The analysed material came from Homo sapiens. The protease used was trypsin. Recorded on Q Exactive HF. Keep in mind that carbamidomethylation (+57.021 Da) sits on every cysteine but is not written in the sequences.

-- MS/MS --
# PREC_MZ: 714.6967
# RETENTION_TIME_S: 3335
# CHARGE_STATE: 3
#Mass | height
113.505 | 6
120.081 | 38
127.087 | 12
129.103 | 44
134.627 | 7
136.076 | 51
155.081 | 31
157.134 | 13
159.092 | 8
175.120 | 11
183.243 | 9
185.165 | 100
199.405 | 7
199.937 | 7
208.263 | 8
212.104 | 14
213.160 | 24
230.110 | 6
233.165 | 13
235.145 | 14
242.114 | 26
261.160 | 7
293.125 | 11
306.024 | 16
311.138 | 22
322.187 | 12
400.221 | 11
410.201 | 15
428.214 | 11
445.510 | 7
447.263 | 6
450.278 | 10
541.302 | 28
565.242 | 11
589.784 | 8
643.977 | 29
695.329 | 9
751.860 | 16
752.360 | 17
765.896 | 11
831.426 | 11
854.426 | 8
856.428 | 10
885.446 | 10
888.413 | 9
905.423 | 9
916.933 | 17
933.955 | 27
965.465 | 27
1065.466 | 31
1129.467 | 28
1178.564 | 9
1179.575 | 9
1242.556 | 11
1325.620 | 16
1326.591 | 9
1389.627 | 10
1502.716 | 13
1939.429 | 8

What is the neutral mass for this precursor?
2141.068 Da, which is the difference m/z − 1.00728 multiplied by 3.

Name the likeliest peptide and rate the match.
VLPGSSVLFLCDM(ox)QEKFR
Conf.: 99%

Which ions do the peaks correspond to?
immonium F 120.081, y1+ 175.120, a2+ 185.165, b2+ 213.160, int(PGS) 242.114, y2+ 322.187, int(PGSSV) 428.214, int(SVLF) 447.263, y3+ 450.278, b6+ 541.302, y8++ 565.242, y16+++ 643.977, y10++ 695.329, y11++ 751.860, y11++ 13C 752.360, y6+ 854.426, y14-CH4SO++ 856.428, y14++ 888.413, y15++ 916.933, y16++ 965.465, y8+ 1129.467, y9-CH4SO+ 1178.564, y9-CH4SO+ 13C 1179.575, y9+ 1242.556, y10+ 1389.627, y11+ 1502.716